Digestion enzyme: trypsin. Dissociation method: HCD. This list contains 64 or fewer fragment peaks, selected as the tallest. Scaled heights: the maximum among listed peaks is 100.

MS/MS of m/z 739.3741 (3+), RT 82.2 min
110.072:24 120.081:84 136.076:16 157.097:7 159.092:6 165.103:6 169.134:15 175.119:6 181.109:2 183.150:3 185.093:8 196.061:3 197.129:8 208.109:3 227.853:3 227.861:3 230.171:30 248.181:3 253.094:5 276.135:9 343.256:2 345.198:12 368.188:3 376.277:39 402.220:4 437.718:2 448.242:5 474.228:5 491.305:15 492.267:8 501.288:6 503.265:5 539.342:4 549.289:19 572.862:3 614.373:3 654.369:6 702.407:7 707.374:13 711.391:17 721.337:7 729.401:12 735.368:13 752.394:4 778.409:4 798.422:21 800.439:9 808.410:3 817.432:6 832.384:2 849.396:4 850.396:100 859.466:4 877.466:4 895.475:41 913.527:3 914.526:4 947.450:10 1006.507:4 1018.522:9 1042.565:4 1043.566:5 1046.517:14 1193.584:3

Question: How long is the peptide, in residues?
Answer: 15 residues.

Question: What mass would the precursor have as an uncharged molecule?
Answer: Applying (m/z − 1.00728) × 3 yields 2215.100 Da.

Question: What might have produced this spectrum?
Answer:
* [+229.1629]-DFGWDPVFQPSGYDK[+229.1629] - confident

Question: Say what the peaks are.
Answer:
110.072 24 unassigned
120.081 84 Imm-F
136.076 16 Imm-Y
157.097 7 internal-PS-CO
159.092 6 Imm-W
165.103 6 unassigned
169.134 15 internal-PV-CO
175.119 6 unassigned
181.109 2 unassigned
183.150 3 unassigned
185.093 8 internal-PS
196.061 3 unassigned
197.129 8 internal-PV
208.109 3 unassigned
227.853 3 unassigned
227.861 3 unassigned
230.171 30 intact tag
248.181 3 unassigned
253.094 5 unassigned
276.135 9 internal-FQ
343.256 2 unassigned
345.198 12 b1
368.188 3 unassigned
376.277 39 y1
402.220 4 unassigned
437.718 2 unassigned
448.242 5 y6(2+)
474.228 5 unassigned
491.305 15 y2
492.267 8 b2
501.288 6 unassigned
503.265 5 y7-H2O(2+)
539.342 4 unassigned
549.289 19 b3
572.862 3 unassigned
614.373 3 unassigned
654.369 6 y3
702.407 7 unassigned
707.374 13 a4
711.391 17 y4
721.337 7 unassigned
729.401 12 unassigned
735.368 13 b4
752.394 4 unassigned
778.409 4 unassigned
798.422 21 y5
800.439 9 unassigned
808.410 3 unassigned
817.432 6 unassigned
832.384 2 b5-H2O
849.396 4 unassigned
850.396 100 b5
859.466 4 unassigned
877.466 4 y6-H2O
895.475 41 y6
913.527 3 unassigned
914.526 4 unassigned
947.450 10 b6
1006.507 4 y7-NH3
1018.522 9 a7
1042.565 4 unassigned
1043.566 5 unassigned
1046.517 14 b7
1193.584 3 b8

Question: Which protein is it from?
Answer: Inosine triphosphate pyrophosphatase (CG8891, Q9VMW7), residues 142 to 156.